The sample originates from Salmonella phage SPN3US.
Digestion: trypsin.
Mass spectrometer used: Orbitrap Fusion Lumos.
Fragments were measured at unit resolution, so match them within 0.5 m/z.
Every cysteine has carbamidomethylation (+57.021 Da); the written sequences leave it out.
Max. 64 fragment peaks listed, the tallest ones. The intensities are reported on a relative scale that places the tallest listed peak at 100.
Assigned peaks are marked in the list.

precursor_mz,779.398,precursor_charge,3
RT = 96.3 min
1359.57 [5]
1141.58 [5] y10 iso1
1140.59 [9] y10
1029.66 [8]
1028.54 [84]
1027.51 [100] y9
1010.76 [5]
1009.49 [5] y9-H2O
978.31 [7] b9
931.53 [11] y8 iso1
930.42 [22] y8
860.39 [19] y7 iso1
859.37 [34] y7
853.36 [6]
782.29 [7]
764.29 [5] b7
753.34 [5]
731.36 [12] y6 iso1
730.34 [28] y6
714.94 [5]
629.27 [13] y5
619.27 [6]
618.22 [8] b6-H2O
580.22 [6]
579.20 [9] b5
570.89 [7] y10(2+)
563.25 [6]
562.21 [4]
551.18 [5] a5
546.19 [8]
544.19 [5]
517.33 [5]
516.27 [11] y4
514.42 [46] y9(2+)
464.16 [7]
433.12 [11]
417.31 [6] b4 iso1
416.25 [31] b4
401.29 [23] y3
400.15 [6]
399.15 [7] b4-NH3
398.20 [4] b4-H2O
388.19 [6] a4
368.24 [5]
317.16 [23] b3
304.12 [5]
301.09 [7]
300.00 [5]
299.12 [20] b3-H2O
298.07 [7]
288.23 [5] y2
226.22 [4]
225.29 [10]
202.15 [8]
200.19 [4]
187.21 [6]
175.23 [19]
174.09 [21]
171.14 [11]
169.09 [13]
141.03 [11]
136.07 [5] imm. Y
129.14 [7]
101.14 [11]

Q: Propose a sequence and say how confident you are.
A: STQVYGQDVW(diox)LPAETLDLIR (confidence 0.85) / something unlisted (confidence 0.15)